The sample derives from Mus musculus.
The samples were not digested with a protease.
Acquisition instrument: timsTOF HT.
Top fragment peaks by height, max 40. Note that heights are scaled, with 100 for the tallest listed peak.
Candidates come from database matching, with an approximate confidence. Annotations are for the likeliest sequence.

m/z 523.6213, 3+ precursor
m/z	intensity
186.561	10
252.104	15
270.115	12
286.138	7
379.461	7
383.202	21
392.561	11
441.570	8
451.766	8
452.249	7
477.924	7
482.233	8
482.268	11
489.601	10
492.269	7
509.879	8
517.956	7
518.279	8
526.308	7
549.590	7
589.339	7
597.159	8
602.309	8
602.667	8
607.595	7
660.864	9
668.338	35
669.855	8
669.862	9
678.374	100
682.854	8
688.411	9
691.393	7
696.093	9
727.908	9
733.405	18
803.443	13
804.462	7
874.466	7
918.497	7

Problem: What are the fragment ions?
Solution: 270.115 [y2]; 286.138 [int. VDA]; 383.202 [y3]; 482.268 [y4]; 526.308 [b5]; 668.338 [y6]; 669.862 [y12-NH3++]; 678.374 [y12++]; 727.908 [y13++]

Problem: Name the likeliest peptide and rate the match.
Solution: NVGVRIYVDAVINH (near certain, 99%)

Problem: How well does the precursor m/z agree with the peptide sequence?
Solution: The error is -3.2 ppm relative to the theoretical m/z of 523.6230.